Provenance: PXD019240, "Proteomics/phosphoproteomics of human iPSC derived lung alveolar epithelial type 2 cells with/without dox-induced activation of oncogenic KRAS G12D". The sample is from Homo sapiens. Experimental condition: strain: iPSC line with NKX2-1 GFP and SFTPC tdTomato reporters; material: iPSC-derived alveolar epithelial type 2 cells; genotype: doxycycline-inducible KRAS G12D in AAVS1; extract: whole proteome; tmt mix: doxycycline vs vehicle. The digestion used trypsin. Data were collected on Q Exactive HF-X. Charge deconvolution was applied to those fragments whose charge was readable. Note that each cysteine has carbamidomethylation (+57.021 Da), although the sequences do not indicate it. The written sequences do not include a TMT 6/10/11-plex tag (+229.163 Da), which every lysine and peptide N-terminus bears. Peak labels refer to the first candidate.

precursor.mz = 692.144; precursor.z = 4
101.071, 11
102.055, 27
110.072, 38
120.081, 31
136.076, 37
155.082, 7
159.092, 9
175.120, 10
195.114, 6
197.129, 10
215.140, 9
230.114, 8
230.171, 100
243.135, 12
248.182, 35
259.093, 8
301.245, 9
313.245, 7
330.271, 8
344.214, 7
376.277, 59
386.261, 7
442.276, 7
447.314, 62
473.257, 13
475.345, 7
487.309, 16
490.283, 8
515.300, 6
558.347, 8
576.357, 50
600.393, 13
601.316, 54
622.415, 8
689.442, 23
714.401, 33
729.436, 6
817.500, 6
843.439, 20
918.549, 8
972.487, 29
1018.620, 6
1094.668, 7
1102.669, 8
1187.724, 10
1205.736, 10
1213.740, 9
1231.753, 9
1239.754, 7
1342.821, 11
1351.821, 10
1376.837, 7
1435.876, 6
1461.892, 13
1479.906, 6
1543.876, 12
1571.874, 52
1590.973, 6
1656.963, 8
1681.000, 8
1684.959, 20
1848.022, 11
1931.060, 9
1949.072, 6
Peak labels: 376.277 y1, 447.314 y2, 576.357 y3, 689.442 y4, 817.500 y5, 918.549 y6, 1681.000 y10, 344.214 b1, 473.257 b2, 601.316 b3, 714.401 b4, 843.439 b5, 972.487 b6, 1571.874 b9, 1684.959 b10, 1848.022 b11, 1949.072 b12, 558.347 y3-H2O, 1931.060 b12-H2O, 1543.876 a9, 1656.963 a10, 215.140 int(LE-CO), 230.114 int(TQ), 243.135 int(LE), 259.093 int(EE), 487.309 int(EK), 600.393 int(IEK), 729.436 int(EIEK), 101.071 Q immonium, 102.055 E immonium, 136.076 Y immonium, 230.171 intact tag
Proposed sequence: NEQLEEIEKLYTQLEAK
Estimated probability: 99%
Mods: only the fixed ones; Elemental formula: C115[13C]12H208N25[15N]3O39; Calculated monoisotopic mass: 2764.5467 Da; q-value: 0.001; Protein: Nesprin-2 (SYNE2, Q8WXH0); Organism: Homo sapiens; Neutral mass: 2764.547 Da; Residues the ladder does not order: E8-K9